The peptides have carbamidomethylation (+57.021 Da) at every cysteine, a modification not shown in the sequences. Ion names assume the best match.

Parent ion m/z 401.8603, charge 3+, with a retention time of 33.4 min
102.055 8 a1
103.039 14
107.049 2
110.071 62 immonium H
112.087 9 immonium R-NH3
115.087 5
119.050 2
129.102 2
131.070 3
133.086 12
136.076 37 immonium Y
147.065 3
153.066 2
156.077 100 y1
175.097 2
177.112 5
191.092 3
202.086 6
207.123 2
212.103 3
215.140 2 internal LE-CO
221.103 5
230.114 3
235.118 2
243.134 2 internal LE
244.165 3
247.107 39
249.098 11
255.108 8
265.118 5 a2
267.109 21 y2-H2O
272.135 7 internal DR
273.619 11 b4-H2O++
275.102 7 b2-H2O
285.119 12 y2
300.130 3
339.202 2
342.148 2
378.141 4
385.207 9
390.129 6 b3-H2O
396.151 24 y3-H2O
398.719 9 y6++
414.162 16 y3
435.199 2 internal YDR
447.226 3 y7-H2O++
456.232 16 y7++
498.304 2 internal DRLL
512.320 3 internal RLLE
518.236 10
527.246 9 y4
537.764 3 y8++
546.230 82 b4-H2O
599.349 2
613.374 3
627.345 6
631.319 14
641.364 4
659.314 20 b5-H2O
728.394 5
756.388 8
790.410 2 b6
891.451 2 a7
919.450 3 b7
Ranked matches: {"EYDRLLEEH": 0.99}
Mods: none; Formula: C52H78N14O19; Theoretical neutral mass: 1202.5568 Da; Intensity explained: 70%; Backbone bonds with an ion: 7 of 8; Source protein: B-cell receptor-associated protein 31 (BCAP31, P51572); Residues: 222-230; Measured neutral mass: 1202.559 Da; Residues whose order the peaks leave open: R4-L5

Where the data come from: Organism: Homo sapiens. Recorded for this sample: method: Q Exactive, LC-MS/MS. Peptide fragmentation: HCD.